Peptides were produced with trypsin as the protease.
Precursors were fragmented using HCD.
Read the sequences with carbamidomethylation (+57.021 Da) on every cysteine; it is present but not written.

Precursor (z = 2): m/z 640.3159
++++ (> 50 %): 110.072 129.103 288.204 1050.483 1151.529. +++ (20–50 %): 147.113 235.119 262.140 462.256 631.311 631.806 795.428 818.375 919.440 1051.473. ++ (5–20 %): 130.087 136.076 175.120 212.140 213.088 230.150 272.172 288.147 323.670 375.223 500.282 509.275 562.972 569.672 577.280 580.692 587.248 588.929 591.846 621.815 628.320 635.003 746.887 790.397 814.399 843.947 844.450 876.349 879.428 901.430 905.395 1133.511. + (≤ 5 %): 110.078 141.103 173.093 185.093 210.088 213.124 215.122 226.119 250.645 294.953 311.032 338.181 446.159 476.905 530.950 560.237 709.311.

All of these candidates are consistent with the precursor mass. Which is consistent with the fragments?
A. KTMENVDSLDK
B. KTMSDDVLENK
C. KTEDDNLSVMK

Answer: A
Matched b and y ions by option: 13 for A, 6 for B and 5 for C.

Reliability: 99%
What each peak is:
129.103	y(1)-H2O
130.087	y(1)-NH3
147.113	y(1)
212.140	b(2)-H2O
213.124	b(2)-NH3
230.150	b(2)
262.140	y(2)
375.223	y(3)
462.256	y(4)
577.280	y(5)
587.248	b(5)-NH3
631.311	precursor-H2O 2+
631.806	precursor-NH3 2+
790.397	y(7)
818.375	b(7)
901.430	y(8)-H2O
905.395	b(8)
919.440	y(8)
1050.483	y(9)
1133.511	b(10)
1151.529	y(10)